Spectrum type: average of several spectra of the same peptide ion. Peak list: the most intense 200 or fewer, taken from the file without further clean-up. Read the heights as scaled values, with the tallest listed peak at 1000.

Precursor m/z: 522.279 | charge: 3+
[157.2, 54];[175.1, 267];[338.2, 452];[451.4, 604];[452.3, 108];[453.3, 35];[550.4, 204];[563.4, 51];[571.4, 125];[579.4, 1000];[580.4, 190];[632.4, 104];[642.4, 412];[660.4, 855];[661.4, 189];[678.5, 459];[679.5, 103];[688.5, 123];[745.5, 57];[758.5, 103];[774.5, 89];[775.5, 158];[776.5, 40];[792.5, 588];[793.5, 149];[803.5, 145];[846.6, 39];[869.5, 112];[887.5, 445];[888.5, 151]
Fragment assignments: 175.1 (y(1)+), 451.4 (y(3)+), 579.4 (y(4)+), 678.5 (y(5)+), 792.5 (y(6)+), 660.4 (b(7)+), 887.5 (b(9)+), 157.2 (y(1)-H2O+), 774.5 (y(6)-H2O+), 775.5 (y(6)-NH3+), 571.4 (b(6)-H2O+), 642.4 (b(7)-H2O+), 869.5 (b(9)-H2O+), 632.4 (a(7)+), 745.5 (a(8)+), 338.2 (y(2)+ or b(3)+), 452.3 (y(3)+ isotope), 580.4 (y(4)+ isotope), 661.4 (b(7)+ isotope), 679.5 (y(5)+ isotope), 776.5 (y(6)-NH3+ isotope), 793.5 (y(6)+ isotope), 888.5 (b(9)+ isotope)
Top hit: EAHPPGAINVQIYR 99%
Modified residues: none
Formula: C70H109N21O20
Monoisotopic mass: 1563.8158 Da
Order taken from the database: E1-A7, I12-Y13

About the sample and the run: The sample originates from Zea mays. Acquired with HCD fragmentation. Fragment m/z values are accurate only to about 0.5.